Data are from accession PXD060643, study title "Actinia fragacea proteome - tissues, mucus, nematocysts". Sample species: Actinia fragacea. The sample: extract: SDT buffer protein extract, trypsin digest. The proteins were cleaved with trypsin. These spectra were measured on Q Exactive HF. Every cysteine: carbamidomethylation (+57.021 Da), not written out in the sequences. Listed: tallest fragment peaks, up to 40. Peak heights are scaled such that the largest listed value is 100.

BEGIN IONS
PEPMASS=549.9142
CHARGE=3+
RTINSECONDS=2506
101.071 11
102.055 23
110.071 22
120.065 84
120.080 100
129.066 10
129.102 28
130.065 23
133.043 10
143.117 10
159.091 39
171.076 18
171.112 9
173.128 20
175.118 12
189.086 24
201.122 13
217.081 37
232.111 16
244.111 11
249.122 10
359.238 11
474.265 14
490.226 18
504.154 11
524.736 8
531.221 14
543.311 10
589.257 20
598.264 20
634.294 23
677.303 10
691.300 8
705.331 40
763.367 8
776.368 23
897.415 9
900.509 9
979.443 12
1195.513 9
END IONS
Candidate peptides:
#1 TDGDDKPIHSEWFT (prob. 85%)
Mass error: -0.3 ppm
Order taken from the database: T1-D2, G3-D5, K6-H9, S10-E11
Annotated peaks: 102.055 (y1-H2O), 110.071 (immonium H), 120.065 (y1), 120.080 (immonium F), 159.091 (immonium W), 189.086 (a2), 217.081 (b2), 249.122 (y2-H2O), 490.226 (b9(2+)), 504.154 (b5), 524.736 (b10-H2O(2+)), 589.257 (b11-H2O(2+)), 598.264 (b11(2+)), 691.300 (b12(2+)), 979.443 (b9), 1195.513 (b11)